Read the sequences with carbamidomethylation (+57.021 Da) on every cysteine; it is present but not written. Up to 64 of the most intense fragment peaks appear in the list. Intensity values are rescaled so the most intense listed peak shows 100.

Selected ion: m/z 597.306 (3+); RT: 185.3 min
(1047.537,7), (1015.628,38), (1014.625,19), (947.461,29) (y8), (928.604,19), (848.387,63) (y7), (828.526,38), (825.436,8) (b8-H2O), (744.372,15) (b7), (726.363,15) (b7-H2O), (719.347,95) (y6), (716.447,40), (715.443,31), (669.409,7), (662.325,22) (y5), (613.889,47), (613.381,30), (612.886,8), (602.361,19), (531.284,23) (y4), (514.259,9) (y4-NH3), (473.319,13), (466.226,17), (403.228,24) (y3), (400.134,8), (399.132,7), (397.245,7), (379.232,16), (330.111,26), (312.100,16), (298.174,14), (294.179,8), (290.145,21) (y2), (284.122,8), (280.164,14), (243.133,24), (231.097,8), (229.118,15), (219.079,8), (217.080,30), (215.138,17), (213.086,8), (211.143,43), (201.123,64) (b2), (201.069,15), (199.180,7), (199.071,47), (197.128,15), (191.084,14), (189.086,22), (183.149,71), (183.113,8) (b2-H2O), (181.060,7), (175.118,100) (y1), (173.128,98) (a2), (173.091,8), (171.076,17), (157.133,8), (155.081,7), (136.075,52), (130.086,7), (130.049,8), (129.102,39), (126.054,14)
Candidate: SLATELEVVEGMQIDR (prob. 0.99)
PTMs: none
Explained intensity: 38%
Backbone bonds with an ion: 10 of 15
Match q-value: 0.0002
Measured neutral mass: 1788.896 Da
Residues whose order the peaks leave open: S1-L2, A3-E7
Another precursor seems to contribute: ESMSEPLSVIIEAVKR [z=3] - b2 217.080, y4 473.319, y5 602.361, y6 715.443, y7 828.526, y9 1014.625

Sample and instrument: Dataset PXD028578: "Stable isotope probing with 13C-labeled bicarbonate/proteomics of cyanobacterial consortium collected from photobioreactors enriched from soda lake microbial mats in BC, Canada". Cell pellets lysed in SDT buffer with bead beating and heating; FASP tryptic digestion; nanoLC on 50 cm PepMap C18 column, 260 min gradient, Q Exactive Plus Orbitrap; 13C/12C of peptides by Calis-p. Experimental condition: organism: cyanobacterial consortium (Candidatus Phormidium alkaliphilum with heterotrophic bacteria); material: cell pellet; treatment: 13C-bicarbonate (2% 13C); setting: stirred photobioreactor, 16:8 h light:dark. Proteins were digested with trypsin. Fragmentation by HCD.